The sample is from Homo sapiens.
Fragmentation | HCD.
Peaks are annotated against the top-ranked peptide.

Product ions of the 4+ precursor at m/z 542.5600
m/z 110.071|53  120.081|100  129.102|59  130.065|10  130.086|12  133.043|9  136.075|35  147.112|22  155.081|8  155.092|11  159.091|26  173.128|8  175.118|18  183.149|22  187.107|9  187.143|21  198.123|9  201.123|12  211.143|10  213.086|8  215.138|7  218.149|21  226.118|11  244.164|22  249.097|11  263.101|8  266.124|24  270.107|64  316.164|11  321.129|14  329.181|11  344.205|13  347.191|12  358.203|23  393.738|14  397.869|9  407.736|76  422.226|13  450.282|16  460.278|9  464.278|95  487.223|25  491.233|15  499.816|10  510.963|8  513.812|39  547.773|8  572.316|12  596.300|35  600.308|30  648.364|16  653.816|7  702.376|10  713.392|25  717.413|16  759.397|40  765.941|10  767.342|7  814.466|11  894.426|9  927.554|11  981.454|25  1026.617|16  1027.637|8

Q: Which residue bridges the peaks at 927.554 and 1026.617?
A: Peak-to-peak difference 99.063; matches valine (V), residue mass 99.068.

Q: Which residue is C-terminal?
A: That is lysine (K).

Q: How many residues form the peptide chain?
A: Residues: 21.

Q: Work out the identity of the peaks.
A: 147.112 -> y1, 218.149 -> y2, 347.191 -> y3, 460.278 -> y4, 702.376 -> y6, 759.397 -> y7, 422.226 -> b4, 358.203 -> b7 2+, 814.466 -> b8, 407.736 -> b8 2+, 927.554 -> b9, 464.278 -> b9 2+, 1026.617 -> b10, 513.812 -> b10 2+, 648.364 -> b13 2+, 129.102 -> y1-H2O, 130.086 -> y1-NH3, 201.123 -> y2-NH3, 329.181 -> y3-H2O, 270.107 -> internal PGD, 110.071 -> imm(H)

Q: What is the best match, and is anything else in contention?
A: AGRHPPVVLVPGDLGNQLEAK
Estimated probability: 90%